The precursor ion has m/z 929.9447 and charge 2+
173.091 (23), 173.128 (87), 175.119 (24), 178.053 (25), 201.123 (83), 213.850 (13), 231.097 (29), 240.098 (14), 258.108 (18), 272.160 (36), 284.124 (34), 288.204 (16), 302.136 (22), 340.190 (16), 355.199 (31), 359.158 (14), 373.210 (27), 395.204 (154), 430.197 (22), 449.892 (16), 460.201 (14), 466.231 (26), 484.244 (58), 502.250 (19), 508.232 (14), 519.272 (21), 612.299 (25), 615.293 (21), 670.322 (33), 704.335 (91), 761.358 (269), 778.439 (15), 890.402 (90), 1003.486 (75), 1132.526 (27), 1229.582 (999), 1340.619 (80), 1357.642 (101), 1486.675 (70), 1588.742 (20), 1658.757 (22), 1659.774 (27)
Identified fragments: 175.119 y1 | 395.204 y3 | 704.335 y6 | 761.358 y7 | 890.402 y8 | 1003.486 y9 | 1132.526 y10 | 1229.582 y11 | 615.293 y11^2+ | 1357.642 y12 | 1486.675 y13 | 1658.757 y15 | 201.123 b2 | 272.160 b3 | 373.210 b4 | 502.250 b5 | 1340.619 y12-17 | 670.322 y12-18^2+ | 355.199 b4-18 | 484.244 b5-18 | 612.299 b6-18 | 173.128 a2 | 173.091 AT internal | 231.097 TE internal | 240.098 EQ-18 internal | 258.108 EQ internal | 284.124 EGP internal | 302.136 ATE internal | 359.158 TEQ internal | 1659.774 y15 iso1
Best candidate: TVATEQPELEGPPDGYR
Posterior probability: 99%
Next best: none
Precursor error: +0.2 ppm
Matched intensity: 92%
Cleavages seen: 12 of 16
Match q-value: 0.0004
From protein: Nucleolar RNA helicase 2 (Ddx21, Q9JIK5)
Residues: 778-794
Species: Mus musculus
Neutral mass: 1857.875 Da

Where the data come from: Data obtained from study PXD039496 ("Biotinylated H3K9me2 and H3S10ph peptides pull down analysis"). The biological source of the sample is Mus musculus. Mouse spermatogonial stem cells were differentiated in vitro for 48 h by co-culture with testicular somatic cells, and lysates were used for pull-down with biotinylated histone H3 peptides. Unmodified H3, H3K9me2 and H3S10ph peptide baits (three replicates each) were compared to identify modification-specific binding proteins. Recorded for this sample: strain: EGFP-SSC cell line; material: spermatogonial stem cell lysate; treatment: H3S10ph peptide bait; time: 48 h differentiation co-culture; extract: biotin-streptavidin peptide pull-down, on-bead digest. Digestion enzyme: trypsin. Note that the instrument was Orbitrap Fusion Lumos. Fragments with a clear isotope pattern were recalculated as singly charged ions.